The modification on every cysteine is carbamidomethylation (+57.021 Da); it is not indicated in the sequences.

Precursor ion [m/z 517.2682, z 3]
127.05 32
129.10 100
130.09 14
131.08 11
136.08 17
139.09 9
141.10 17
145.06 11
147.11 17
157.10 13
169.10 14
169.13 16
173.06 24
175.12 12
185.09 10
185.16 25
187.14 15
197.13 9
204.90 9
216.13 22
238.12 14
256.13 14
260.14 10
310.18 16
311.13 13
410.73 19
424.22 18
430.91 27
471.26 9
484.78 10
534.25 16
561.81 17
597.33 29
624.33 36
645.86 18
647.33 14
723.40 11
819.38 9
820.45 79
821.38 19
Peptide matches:
  GDSPASSKPVSINYK, firm
Monoisotopic mass: 1548.7784 Da | Mass error: +2.8 ppm | Explained intensity: 74% | Bonds covered: 10 of 14 | Neutral mass: 1548.783 Da | Order not fixed by the main ion series: G1-D2, S6-K8, S11-I12
Fragment matches:
- y(1)-H2O, 129.10
- y(1)-NH3, 130.09
- immonium Y, 136.08
- int(PA-CO), 141.10
- a(2), 145.06
- y(1), 147.11
- int(SP-CO), 157.10
- int(PA), 169.10
- int(PV-CO), 169.13
- b(2), 173.06
- int(SP), 185.09
- int(PV), 197.13
- int(SK), 216.13
- int(SPA-H2O), 238.12
- int(SPA), 256.13
- y(2), 310.18
- y(7)^2, 410.73
- y(3), 424.22
- y(12)^3, 430.91
- int(PASSK), 471.26
- y(10)^2, 561.81
- y(11)^2, 597.33
- y(5), 624.33
- y(12)^2, 645.86
- y(6), 723.40
- y(7), 820.45

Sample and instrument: Organism of origin: Mus musculus. Experimental condition: genotype: wild type; treatment: anti-MCCA antibody pull-down. Cleavage enzyme: trypsin. Instrument: Q Exactive; fragmentation: HCD.